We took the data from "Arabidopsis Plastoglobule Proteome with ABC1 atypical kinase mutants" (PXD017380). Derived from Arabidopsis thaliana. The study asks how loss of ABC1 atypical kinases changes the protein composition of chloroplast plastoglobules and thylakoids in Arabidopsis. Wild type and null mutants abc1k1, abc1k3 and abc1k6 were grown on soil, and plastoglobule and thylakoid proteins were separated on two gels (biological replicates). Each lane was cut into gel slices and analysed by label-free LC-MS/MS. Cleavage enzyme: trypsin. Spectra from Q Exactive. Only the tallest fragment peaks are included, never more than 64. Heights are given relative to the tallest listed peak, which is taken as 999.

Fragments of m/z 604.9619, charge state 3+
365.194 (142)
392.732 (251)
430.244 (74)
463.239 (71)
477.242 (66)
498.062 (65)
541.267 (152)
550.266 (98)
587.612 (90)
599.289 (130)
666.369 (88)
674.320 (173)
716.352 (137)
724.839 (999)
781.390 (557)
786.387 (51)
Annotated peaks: y4 (430.244); y7^2+ (392.732); y11^2+ (674.320); y12^2+ (724.839); y13^2+ (781.390); b3 (365.194); y6-NH3 (666.369); b5-NH3 (550.266); prec-NH3^3+ (599.289)
Best hit: NHITTEW[Dioxidation]DTPRPSAR [35%]